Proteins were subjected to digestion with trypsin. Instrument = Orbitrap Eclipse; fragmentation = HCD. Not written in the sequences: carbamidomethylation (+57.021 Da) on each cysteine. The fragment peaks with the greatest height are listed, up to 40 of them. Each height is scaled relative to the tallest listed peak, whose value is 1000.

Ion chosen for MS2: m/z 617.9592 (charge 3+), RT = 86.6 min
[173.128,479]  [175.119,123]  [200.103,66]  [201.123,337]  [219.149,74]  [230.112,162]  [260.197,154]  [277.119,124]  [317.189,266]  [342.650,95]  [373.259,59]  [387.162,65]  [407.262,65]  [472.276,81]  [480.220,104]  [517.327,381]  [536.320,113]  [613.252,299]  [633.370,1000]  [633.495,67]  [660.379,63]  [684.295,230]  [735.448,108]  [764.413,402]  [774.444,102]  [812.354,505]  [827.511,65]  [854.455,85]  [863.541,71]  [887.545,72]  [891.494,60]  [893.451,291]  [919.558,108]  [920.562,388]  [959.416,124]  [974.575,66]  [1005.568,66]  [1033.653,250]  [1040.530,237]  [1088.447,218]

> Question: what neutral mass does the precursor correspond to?
1850.856 Da, from (m/z − 1.00728) × 3.

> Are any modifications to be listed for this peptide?
No modification to report.

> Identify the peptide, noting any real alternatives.
DRDPEAQFEMPYVVR, probability 0.99

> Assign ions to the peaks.
633.370 y5; 812.354 b7; 764.413 y6; 613.252 b5; 893.451 y7; 317.189 y5++; 1040.530 y8; 684.295 b6; 1088.447 b9; 959.416 b8; 277.119 internal FE; 175.119 y1; 536.320 y4; 480.220 b8++; 342.650 b6++; 200.103 internal AQ; 387.162 b3; 373.259 y3

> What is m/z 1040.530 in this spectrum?
The peak at m/z 1040.530 comes from y8, that is, the last 8 residues (FEMPYVVR), charge 1+.

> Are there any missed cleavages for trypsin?
The enzyme failed to cut after R2, giving a count of 1.